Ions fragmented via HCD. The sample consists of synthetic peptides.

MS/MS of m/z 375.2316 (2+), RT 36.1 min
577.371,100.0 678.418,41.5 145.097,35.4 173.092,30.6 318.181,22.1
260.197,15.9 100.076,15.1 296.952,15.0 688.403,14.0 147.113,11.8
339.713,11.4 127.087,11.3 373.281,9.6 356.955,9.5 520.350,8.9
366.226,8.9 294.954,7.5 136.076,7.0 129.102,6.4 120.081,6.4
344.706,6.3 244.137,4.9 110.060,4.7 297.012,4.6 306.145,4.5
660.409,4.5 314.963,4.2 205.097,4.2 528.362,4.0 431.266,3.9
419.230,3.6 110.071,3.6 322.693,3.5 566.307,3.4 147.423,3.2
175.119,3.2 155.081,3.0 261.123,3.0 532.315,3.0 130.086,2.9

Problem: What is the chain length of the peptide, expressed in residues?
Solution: Number of residues: 7.

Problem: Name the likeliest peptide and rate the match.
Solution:
#1 ATGFLLK	high

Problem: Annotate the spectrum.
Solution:
- 147.113: y1
- 260.197: y2
- 373.281: y3
- 520.350: y4
- 577.371: y5
- 678.418: y6
- 339.713: y6 2+
- 173.092: b2
- 129.102: y1-H2O
- 130.086: y1-NH3
- 660.409: y6-H2O
- 155.081: b2-H2O
- 145.097: a2
- 366.226: p-H2O 2+
- 205.097: int. GF
- 306.145: int. TGF
- 318.181: int. GFL
- 419.230: int. TGFL
- 431.266: int. GFLL
- 120.081: immonium F

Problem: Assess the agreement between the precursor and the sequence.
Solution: The mass error is +0.4 ppm, as the calculated m/z is 375.2314.

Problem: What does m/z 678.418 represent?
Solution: m/z 678.418 is labelled y6, which refers to the last 6 residues (TGFLLK), charge 1+.

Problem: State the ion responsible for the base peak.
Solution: Assignment for m/z 577.371: y5, i.e. the last 5 residues (GFLLK), charge 1+.